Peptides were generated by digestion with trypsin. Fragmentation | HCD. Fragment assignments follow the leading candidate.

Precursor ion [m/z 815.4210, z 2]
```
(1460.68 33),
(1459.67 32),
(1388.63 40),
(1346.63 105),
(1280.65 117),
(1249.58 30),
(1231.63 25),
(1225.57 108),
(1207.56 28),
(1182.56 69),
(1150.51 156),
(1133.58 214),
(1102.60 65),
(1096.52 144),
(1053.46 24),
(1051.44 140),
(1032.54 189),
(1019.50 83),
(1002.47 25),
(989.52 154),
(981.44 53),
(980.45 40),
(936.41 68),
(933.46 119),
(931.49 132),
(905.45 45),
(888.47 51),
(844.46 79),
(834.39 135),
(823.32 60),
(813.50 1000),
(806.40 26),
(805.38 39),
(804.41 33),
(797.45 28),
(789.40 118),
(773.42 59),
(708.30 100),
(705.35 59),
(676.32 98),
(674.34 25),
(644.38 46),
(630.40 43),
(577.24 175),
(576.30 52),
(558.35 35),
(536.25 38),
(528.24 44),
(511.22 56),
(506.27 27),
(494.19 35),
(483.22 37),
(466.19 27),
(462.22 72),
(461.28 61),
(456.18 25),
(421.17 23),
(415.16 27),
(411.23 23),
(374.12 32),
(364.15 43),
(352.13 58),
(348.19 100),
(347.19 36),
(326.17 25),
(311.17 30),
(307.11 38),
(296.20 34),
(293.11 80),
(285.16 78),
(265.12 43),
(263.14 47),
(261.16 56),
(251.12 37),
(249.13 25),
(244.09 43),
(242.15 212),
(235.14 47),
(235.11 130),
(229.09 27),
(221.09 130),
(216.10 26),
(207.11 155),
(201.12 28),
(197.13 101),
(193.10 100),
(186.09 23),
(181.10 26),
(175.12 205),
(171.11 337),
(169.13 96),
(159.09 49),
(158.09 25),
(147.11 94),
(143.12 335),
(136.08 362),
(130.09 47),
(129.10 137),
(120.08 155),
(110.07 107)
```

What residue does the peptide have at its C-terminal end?
Lysine [K].

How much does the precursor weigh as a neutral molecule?
The calculation (m/z − 1.00728) × 2 returns 1628.827 Da.

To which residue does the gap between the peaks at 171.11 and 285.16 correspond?
With a residue mass of 114.04, asparagine (N) matches the gap of 114.05.

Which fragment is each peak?
129.10 [y(1)-H2O] | 130.09 [y(1)-NH3] | 143.12 [a(2)] | 147.11 [y(1)] | 171.11 [b(2)] | 285.16 [b(3)] | 347.19 [y(3)] | 415.16 [internal GNNE] | 462.22 [y(4)] | 511.22 [b(5)-NH3] | 528.24 [b(5)] | 577.24 [y(5)] | 676.32 [y(6)] | 789.40 [y(7)] | 888.47 [y(8)] | 989.52 [y(9)] | 1102.60 [y(10)]

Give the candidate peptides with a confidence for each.
* IGNNEITVLVN(deam)DAEK (0.99)

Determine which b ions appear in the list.
b2, b3 and b5.